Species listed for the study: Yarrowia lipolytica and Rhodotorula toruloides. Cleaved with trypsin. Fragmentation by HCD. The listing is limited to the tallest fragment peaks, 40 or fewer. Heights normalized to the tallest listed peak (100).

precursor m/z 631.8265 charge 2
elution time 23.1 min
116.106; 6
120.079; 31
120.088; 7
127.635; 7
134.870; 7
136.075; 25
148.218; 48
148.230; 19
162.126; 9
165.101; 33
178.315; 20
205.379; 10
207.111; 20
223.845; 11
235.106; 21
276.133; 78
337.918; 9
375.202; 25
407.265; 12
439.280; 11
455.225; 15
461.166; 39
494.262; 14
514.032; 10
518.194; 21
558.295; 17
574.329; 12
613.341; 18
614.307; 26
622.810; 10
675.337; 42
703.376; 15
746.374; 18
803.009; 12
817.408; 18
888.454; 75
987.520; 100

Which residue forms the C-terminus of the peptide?
Lysine, written K.

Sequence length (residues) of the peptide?
11 residues long.

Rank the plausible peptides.
FQVANEEAARK (high)

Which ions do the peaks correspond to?
574.329: y5; 703.376: y6 +E; 817.408: y7 +N; 888.454: y8 +A; 987.520: y9 +V; 494.262: y9(2+); 558.295: y10(2+) +Q; 276.133: b2 +FQ; 375.202: b3 +V; 120.079: imm. F

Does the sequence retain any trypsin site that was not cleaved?
1 in total, after R10.

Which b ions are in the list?
b2 and b3.